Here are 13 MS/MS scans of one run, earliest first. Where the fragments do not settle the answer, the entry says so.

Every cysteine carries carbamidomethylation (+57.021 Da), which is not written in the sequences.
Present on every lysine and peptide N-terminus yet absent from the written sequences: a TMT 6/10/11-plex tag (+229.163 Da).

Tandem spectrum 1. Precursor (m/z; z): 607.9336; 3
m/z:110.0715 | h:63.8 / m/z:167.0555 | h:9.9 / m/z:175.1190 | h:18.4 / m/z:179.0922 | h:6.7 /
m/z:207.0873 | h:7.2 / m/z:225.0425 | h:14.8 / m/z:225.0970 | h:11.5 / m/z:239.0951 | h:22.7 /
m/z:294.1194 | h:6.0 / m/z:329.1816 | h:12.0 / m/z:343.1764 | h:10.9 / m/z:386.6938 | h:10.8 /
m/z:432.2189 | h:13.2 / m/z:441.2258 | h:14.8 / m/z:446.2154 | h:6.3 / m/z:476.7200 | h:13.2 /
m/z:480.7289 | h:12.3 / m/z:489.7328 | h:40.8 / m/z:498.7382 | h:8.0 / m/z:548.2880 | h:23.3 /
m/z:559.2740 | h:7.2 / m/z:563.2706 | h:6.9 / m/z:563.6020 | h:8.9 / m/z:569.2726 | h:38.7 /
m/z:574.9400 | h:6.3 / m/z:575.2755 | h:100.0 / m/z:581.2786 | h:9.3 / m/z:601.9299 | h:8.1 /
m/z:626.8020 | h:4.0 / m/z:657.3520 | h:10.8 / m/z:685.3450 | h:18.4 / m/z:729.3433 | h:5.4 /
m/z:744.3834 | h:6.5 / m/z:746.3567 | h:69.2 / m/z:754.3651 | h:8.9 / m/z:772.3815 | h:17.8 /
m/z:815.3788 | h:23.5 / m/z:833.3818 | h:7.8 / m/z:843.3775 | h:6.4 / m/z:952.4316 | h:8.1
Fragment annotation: 175.12: y1 +R; 746.36: y6; 548.29: b4; 685.35: b5 +H; 343.18: b5^2; 772.38: b6 +S; 386.69: b6^2; 815.38: y7-H3PO4; 952.43: y8-H3PO4; 476.72: y8-H3PO4^2; 754.37: b6-H2O; 446.22: b7-H2O^2; 489.73: b8-H3PO4^2; 657.35: a5; 744.38: a6; 575.28: parent-H3PO4^3; 601.93: parent-H2O^3; 207.09: int(SH-H2O); 225.10: int(SH); 110.07: Imm-H
Top hit: SSGSHSHS[Phospho]PSSHYR - 0.90
Neutral mass: 1820.779 Da
Order not fixed by the main ion series: S1-S4, H7-S8, P9-Y13

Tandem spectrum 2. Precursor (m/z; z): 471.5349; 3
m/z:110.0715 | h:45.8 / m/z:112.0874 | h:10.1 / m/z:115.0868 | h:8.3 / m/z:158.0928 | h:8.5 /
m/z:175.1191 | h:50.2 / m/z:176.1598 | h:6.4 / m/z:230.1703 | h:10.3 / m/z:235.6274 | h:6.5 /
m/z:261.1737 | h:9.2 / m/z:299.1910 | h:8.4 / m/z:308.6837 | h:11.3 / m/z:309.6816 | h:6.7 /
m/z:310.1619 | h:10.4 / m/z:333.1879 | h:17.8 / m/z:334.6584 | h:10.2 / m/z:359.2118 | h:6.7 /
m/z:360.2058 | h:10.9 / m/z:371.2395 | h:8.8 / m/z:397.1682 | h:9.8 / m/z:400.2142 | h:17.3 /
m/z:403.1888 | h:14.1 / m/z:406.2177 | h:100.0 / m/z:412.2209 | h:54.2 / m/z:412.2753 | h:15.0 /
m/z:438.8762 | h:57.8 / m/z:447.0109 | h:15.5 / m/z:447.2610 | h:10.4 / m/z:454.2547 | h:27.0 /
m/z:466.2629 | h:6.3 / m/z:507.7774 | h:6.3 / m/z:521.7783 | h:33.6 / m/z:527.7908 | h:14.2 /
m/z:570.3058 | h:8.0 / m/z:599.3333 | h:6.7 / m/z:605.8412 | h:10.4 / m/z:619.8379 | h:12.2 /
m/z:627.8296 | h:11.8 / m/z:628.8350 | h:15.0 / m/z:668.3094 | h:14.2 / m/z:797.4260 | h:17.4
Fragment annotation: 175.12: y1 +R; 333.19: y3 +SA; 235.63: y4^2 +H; 397.17: b1 +S[Phospho]; 158.09: y1-NH3; 668.31: y6-H3PO4; 334.66: y6-H3PO4^2; 403.19: y7-H3PO4^2; 412.28: b2-H3PO4; 438.88: parent-H3PO4^3; 110.07: Imm-H; 112.09: Imm-R-NH3; 230.17: intact tag
Top hit: S[Phospho]IHS[Phospho]EHSAR - 0.99
Neutral mass: 1411.583 Da
Order not fixed by the main ion series: I2-E5, S7-A8

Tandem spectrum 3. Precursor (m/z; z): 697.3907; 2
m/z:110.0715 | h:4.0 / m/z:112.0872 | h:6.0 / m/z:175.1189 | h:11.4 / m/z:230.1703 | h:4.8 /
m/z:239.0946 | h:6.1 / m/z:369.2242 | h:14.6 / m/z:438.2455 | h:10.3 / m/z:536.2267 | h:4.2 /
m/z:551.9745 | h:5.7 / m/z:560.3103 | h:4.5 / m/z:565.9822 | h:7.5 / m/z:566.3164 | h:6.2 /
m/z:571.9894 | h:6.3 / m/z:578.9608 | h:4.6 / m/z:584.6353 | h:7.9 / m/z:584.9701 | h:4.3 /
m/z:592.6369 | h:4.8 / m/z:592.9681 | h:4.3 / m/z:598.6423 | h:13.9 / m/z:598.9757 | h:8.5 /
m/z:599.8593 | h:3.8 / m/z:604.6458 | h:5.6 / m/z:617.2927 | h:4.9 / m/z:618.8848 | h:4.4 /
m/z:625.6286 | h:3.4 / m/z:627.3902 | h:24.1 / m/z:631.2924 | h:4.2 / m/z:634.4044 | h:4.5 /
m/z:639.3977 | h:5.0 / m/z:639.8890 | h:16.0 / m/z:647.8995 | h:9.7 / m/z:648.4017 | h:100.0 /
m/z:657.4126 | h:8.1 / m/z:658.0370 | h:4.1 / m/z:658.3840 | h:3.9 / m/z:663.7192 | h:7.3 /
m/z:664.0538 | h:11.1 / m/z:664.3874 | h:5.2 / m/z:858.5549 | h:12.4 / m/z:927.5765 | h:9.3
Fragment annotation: 175.12: y1 +R; 369.22: y3 +PP; 536.23: y4 +S[Phospho]; 858.55: b3 +RKD; 438.25: y4-H3PO4; 927.58: b4-H3PO4; 648.40: parent-H3PO4^2; 112.09: Imm-R-NH3; 230.17: intact tag
Top hit: RKDS[Phospho]PPR - 0.95
Neutral mass: 1392.767 Da
Order not fixed by the main ion series: R1-D3

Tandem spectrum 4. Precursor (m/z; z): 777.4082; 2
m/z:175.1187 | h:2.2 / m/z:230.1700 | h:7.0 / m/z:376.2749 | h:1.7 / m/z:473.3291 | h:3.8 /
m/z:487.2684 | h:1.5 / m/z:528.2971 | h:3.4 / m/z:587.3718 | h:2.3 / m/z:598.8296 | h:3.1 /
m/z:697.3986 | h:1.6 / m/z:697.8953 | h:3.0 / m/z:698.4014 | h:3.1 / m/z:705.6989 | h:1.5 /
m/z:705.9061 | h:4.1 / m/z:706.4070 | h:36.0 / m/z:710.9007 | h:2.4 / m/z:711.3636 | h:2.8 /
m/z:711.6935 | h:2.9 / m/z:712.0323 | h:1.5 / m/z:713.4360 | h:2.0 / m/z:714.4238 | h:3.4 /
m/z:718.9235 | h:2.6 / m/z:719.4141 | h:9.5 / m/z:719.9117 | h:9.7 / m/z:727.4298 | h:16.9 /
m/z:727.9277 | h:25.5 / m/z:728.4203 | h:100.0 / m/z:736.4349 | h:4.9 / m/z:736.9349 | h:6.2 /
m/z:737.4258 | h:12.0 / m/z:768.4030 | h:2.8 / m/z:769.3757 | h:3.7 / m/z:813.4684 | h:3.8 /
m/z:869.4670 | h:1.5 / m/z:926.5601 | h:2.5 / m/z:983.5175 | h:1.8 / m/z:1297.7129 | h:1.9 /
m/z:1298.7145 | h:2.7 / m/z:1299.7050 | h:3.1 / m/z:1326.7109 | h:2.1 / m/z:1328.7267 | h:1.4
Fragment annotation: 376.27: y1 +K; 473.33: y2 +P; 587.37: y3 +N; 813.47: y5 +PE; 698.40: y4-H2O; 487.27: b3-H3PO4; 869.47: b6-H3PO4; 983.52: b7-H3PO4; 728.42: parent-H3PO4^2; 768.40: parent-H2O^2; 230.17: intact tag
Top hit: S[Phospho]TSRPENPK - 0.60 or STS[Phospho]RPENPK - 0.25 or ST[Phospho]SRPENPK - 0.15
Localization is not certain.
Neutral mass: 1552.802 Da

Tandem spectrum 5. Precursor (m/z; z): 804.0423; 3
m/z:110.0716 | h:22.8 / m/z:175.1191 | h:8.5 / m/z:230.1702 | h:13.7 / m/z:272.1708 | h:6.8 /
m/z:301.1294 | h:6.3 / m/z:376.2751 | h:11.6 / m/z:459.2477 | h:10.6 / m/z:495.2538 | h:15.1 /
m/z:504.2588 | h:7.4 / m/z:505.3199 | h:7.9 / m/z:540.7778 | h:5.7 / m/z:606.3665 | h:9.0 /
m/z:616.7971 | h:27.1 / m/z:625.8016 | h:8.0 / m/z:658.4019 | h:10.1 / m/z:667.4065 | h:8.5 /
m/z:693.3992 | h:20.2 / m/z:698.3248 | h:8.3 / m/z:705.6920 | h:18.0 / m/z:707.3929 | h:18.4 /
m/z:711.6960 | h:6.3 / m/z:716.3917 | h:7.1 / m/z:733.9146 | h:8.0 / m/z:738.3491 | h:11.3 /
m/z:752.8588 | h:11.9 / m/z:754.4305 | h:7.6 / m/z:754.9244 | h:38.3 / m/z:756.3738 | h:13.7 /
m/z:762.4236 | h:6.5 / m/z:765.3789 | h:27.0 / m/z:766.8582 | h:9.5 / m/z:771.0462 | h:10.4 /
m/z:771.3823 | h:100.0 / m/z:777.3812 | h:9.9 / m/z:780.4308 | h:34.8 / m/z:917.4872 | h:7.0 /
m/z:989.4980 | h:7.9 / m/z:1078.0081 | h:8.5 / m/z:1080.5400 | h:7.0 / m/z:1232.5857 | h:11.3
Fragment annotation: 376.28: y1 +K; 505.32: y2 +E; 606.37: y3 +T; 693.40: y4 +S; 780.43: y5 +S; 917.49: y6 +H; 459.25: y6^2; 1080.54: y7 +Y; 540.78: y7^2; 762.42: y5-H2O; 989.50: b6-H3PO4; 495.25: b6-H3PO4^2; 1232.59: b8-H3PO4; 616.80: b8-H3PO4^2; 698.32: b9-H3PO4^2; 766.86: b10-H3PO4^2; 771.38: parent-H3PO4^3; 301.13: int(YH); 110.07: Imm-H; 230.17: intact tag
Top hit: RQQYS[Phospho]DQDYHSSTEK - 0.99
Neutral mass: 2409.105 Da
Order not fixed by the main ion series: R1-D8

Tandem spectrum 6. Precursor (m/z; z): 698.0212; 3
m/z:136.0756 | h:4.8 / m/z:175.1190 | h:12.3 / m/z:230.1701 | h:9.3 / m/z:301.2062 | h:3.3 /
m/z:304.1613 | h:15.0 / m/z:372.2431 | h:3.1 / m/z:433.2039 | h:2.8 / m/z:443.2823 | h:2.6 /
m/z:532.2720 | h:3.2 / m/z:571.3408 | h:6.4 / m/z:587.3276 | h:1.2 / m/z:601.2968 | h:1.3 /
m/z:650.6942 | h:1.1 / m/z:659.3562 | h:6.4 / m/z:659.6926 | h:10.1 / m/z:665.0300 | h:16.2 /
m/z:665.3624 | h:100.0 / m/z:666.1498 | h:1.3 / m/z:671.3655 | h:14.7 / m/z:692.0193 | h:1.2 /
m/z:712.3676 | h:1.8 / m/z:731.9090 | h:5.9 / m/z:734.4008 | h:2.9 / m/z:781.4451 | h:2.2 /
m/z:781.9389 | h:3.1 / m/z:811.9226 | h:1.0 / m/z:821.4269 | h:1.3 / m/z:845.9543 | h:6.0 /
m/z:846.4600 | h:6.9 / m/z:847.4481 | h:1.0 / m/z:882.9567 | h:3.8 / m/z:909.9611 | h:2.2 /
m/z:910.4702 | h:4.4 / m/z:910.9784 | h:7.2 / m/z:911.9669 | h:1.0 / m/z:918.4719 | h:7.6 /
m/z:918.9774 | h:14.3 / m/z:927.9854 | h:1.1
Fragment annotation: 175.12: y1 +R; 304.16: y2 +E; 433.20: y3 +E; 532.27: y4 +V; 301.21: b1 +A; 372.24: b2 +A; 443.28: b3 +A; 571.34: b4 +Q; 734.40: b5 +Y; 821.43: b6 +S; 601.30: y5-H3PO4; 587.33: y8-H3PO4^2; 712.37: y10-H3PO4^2; 811.92: y12-H3PO4^2; 847.45: y13-H3PO4^2; 731.91: b10-H3PO4^2; 781.45: b11-H3PO4^2; 845.95: b12-H3PO4^2; 910.47: b13-H3PO4^2; 665.36: parent-H3PO4^3; 692.02: parent-H2O^3; 136.08: Imm-Y; 230.17: intact tag; 846.46: b12-H3PO4^2 iso1; 910.98: b13-H3PO4^2 iso1
Top hit: AAAQYSSQKS[Phospho]VEER - 0.80 or AAAQYSS[Phospho]QKSVEER - 0.20
Localization is not certain.
Neutral mass: 2091.042 Da

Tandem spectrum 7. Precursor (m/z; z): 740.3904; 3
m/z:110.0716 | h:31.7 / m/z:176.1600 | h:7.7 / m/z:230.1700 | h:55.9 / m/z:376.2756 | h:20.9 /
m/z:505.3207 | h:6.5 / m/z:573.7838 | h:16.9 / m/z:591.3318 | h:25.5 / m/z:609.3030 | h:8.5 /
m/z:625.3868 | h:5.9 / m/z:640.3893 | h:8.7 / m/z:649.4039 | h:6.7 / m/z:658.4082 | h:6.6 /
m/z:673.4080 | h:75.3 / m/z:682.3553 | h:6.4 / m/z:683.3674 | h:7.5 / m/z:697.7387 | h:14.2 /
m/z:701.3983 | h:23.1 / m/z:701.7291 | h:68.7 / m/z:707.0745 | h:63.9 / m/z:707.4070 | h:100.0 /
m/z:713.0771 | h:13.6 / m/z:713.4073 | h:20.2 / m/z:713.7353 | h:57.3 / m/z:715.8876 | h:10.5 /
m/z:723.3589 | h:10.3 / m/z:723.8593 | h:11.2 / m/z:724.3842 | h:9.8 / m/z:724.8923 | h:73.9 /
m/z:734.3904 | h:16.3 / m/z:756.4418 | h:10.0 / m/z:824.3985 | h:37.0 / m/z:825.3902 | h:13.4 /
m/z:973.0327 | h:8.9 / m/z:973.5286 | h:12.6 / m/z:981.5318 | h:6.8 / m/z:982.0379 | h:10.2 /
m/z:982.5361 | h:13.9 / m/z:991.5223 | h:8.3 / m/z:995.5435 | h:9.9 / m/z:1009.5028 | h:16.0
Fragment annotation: 376.28: y1 +K; 505.32: y2 +E; 673.41: y4 +PA; 824.40: b5; 591.33: b6^2 +K; 683.37: b8^2 +PS; 756.44: y5-H3PO4; 649.40: y8-H3PO4^2; 724.89: b9-H3PO4^2; 734.39: parent-H2O^3; 723.36: int(KPST[Phospho]); 230.17: intact tag
Top hit: STYQDKPST[Phospho]PAEK - 0.80 or STYQDKPS[Phospho]TPAEK - 0.20
Localization is not certain.
Neutral mass: 2218.149 Da

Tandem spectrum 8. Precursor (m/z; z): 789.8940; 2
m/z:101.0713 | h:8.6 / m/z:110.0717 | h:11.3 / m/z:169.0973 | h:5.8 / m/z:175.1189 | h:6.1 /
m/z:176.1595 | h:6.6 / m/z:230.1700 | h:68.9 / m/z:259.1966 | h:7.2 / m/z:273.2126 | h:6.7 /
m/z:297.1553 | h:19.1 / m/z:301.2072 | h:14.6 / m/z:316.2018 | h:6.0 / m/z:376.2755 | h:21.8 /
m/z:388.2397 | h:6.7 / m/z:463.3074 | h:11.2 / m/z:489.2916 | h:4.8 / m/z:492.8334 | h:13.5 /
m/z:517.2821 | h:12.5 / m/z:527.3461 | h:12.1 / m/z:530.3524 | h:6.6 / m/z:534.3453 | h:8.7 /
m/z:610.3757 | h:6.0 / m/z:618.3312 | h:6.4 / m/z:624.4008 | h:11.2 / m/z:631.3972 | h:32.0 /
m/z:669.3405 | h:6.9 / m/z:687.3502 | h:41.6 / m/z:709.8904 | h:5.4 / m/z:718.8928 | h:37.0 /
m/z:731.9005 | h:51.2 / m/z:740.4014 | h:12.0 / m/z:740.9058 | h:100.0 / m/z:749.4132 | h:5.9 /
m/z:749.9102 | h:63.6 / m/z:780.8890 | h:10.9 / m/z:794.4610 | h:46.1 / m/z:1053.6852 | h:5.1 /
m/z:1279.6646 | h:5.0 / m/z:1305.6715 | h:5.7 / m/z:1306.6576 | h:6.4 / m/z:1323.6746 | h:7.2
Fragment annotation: 376.28: y1 +K; 463.31: y2 +S; 610.38: y3 +F; 794.46: y5 +PS; 301.21: b1 +A; 388.24: b2 +S; 517.28: b3 +E; 618.33: b4 +T; 687.35: b5-H3PO4; 273.21: a1; 489.29: a3; 740.91: parent-H3PO4^2; 780.89: parent-H2O^2; 230.17: intact tag
Top hit: ASETS[Phospho]PSFSK - 0.99
Neutral mass: 1577.773 Da
Order not fixed by the main ion series: P6-S7

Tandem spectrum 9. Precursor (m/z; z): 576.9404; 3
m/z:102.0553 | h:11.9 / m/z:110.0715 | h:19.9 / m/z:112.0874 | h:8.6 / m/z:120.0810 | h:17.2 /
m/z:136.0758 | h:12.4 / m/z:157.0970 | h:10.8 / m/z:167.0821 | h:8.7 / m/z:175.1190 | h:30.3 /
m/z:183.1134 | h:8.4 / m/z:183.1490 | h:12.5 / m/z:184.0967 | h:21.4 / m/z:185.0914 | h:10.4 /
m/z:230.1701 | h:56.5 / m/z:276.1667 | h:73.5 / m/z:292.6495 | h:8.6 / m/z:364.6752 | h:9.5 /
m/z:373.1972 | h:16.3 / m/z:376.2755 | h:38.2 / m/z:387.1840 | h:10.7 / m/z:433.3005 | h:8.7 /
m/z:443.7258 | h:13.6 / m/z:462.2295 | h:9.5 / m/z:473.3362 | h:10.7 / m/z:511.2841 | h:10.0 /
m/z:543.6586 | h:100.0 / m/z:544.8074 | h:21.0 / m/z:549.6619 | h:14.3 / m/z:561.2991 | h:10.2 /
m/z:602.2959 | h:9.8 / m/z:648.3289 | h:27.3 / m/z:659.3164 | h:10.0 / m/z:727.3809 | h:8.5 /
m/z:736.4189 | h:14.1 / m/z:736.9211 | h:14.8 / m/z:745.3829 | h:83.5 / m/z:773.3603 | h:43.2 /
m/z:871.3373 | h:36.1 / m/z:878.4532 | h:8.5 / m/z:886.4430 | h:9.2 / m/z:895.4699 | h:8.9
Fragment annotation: 175.12: y1 +R; 276.17: y2 +T; 462.23: y4 +AD; 561.30: y5 +V; 648.33: y6 +S; 745.38: y7 +P; 373.20: y7^2; 871.34: b6; 602.30: b4-H3PO4; 659.32: b5-H3PO4; 773.36: b6-H3PO4; 886.44: b7-H3PO4; 157.10: int(PS-CO); 167.08: int(PS-H2O); 185.09: int(PS); 387.18: int(VADT); 102.06: Imm-E; 112.09: Imm-R-NH3; 230.17: intact tag
Top hit: SES[Phospho]SGNLPSVADTR - 0.60 or SESS[Phospho]GNLPSVADTR - 0.35 or S[Phospho]ESSGNLPSVADTR - 0.05
Localization is not certain.
Neutral mass: 1727.799 Da

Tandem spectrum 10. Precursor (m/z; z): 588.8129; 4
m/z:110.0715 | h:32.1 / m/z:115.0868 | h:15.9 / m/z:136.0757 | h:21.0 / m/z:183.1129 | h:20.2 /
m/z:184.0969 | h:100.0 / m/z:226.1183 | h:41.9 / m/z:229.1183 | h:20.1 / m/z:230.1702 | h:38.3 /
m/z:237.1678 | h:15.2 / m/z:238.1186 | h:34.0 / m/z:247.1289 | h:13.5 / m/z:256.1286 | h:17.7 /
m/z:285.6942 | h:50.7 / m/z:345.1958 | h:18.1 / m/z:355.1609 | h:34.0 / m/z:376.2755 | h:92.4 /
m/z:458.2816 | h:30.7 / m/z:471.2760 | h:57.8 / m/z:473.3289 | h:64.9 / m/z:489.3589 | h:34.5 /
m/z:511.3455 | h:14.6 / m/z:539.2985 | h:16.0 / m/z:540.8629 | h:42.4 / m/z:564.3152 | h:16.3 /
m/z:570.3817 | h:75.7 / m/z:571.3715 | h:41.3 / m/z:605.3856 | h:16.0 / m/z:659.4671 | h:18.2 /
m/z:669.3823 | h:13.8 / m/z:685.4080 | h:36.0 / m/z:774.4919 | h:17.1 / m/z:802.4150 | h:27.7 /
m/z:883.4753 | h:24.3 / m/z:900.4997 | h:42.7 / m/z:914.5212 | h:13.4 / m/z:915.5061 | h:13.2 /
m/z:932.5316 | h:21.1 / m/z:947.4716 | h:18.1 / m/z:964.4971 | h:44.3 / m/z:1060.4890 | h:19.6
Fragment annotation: 376.28: y1 +K; 473.33: y2 +P; 237.17: y2^2; 570.38: y3 +P; 285.69: y3^2; 1060.49: b8; 471.28: b3-H3PO4; 564.32: parent-H3PO4^4; 238.12: int(PAS-H2O); 256.13: int(PAS); 355.16: int(PQE); 230.17: intact tag
Top hit: SAT[Phospho]PPPAEPASLPQEPPK - 0.85 or other - 0.15
Neutral mass: 2351.222 Da
Order not fixed by the main ion series: S1-E8, P9-E15

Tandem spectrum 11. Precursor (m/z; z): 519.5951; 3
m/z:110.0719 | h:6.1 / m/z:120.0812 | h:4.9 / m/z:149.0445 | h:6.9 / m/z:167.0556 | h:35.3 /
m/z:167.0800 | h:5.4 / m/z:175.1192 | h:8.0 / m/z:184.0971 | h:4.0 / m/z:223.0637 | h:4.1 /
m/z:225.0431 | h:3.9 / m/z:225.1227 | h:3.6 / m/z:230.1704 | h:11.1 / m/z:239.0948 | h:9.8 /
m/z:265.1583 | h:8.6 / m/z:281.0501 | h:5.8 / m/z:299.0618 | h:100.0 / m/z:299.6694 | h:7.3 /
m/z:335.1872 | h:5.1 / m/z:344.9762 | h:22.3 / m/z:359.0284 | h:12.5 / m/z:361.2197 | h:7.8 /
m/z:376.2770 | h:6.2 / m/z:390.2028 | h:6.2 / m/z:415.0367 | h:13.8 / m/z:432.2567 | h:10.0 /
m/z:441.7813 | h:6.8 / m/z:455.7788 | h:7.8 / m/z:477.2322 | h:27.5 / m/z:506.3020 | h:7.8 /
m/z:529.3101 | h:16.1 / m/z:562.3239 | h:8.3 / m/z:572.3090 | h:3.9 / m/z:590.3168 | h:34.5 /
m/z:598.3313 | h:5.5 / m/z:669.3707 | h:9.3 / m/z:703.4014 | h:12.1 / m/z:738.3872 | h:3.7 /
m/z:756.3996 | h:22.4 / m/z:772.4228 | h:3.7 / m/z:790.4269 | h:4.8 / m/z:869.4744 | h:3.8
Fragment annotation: 175.12: y1 +R; 361.22: y3 +SV; 432.26: y4 +A; 529.31: y5 +P; 265.16: y5^2; 390.20: b1 +C; 477.23: b2 +S; 590.32: b3 +L; 703.40: b4 +L; 790.43: b5 +S; 598.33: y6-H3PO4; 299.67: y6-H3PO4^2; 669.37: y7-H3PO4; 335.19: y7-H3PO4^2; 756.40: y8-H3PO4; 572.31: b3-H2O; 772.42: b5-H2O; 562.32: a3; 230.17: intact tag
Top hit: CSLLSAS[Phospho]PASVR - 0.99
Neutral mass: 1555.763 Da
Order not fixed by the main ion series: A6-S7, S10-V11

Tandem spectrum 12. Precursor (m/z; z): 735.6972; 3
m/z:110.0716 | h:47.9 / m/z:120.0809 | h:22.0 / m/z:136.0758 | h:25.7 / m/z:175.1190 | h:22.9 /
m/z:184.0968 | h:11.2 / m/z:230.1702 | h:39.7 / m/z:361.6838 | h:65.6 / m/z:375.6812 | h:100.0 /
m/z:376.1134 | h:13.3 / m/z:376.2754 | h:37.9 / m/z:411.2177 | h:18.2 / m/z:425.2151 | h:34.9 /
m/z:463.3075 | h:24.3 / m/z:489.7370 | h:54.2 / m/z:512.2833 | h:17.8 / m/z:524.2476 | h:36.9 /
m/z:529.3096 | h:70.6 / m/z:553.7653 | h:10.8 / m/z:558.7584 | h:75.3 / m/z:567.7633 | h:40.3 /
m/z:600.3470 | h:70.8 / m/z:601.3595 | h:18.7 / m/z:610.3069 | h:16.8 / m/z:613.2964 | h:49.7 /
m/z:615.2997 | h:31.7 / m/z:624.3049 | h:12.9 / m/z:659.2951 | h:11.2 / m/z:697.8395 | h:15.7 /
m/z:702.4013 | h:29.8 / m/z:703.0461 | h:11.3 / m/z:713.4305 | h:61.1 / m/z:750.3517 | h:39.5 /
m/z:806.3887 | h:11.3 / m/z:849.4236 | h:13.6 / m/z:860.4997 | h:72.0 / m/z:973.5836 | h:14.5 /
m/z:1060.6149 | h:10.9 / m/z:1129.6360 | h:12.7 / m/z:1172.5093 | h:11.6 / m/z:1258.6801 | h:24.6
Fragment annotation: 175.12: y1 +R; 529.31: y5; 600.35: y6 +A; 713.43: y7 +I; 860.50: y8 +F; 973.58: y9 +L; 1060.61: y10 +S; 613.30: b3 +HMD; 750.35: b4 +H; 375.68: b4^2; 849.42: b5 +V; 425.22: b5^2; 489.74: b6^2 +E; 512.28: y5-NH3; 1129.64: y11-H3PO4; 1258.68: y12-H3PO4; 524.25: b7-H3PO4^2; 567.76: b8-H3PO4^2; 624.30: b9-H3PO4^2; 697.84: b10-H3PO4^2; 110.07: Imm-H; 120.08: Imm-F; 230.17: intact tag
Top hit: HMDHVES[Phospho]SLFIAPGTVR - 0.95
Neutral mass: 2204.070 Da
Order not fixed by the main ion series: H1-D3, P13-V16

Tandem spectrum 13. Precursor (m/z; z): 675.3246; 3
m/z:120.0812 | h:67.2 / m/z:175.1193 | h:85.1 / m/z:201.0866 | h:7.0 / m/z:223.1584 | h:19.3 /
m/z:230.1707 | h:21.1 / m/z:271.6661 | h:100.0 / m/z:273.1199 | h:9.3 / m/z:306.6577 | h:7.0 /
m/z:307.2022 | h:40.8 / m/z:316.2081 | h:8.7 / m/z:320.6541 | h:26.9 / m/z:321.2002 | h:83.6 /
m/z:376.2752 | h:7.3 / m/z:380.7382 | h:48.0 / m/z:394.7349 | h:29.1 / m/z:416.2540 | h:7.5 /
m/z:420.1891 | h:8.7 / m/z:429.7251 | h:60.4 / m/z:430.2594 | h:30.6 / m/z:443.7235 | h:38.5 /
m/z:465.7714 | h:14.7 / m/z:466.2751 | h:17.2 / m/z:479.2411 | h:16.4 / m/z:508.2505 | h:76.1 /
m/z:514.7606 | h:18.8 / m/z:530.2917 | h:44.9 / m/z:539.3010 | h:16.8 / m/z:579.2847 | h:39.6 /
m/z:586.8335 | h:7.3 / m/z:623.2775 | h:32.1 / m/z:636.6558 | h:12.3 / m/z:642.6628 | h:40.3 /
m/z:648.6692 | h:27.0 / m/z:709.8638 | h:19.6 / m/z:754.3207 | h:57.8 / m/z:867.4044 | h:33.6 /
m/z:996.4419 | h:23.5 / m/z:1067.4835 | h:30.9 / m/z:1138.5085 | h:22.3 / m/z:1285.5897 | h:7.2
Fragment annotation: 175.12: y1 +R; 508.25: y4 +AFD; 623.28: y5 +D; 754.32: y6 +M; 867.40: y7 +I; 996.44: y8 +E; 1067.48: y9 +A; 1138.51: y10 +A; 1285.59: y11 +F; 320.65: b3^2 +RSS[Phospho]; 443.72: b5^2 +VF; 479.24: b6^2 +A; 514.76: b7^2 +A; 579.28: b8^2 +E; 273.12: y2-NH3; 420.19: y3-NH3; 271.67: b3-H3PO4^2; 321.20: b4-H3PO4^2; 394.73: b5-H3PO4^2; 465.77: b7-H3PO4^2; 530.29: b8-H3PO4^2; 586.83: b9-H3PO4^2; 709.86: b11-H3PO4^2; 642.66: parent-H3PO4^3; 201.09: int(AE); 120.08: Imm-F; 230.17: intact tag; 466.28: b7-H3PO4^2 iso1
Top hit: RSS[Phospho]VFAAEIMDAFDR - 0.80 or RS[Phospho]SVFAAEIMDAFDR - 0.20
Localization is not certain.
Neutral mass: 2022.952 Da

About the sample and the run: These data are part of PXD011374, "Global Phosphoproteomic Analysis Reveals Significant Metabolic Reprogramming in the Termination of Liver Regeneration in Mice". Sample from Mus musculus. Digestion enzyme: trypsin. Acquisition details: instrument Q Exactive Plus, fragmentation HCD.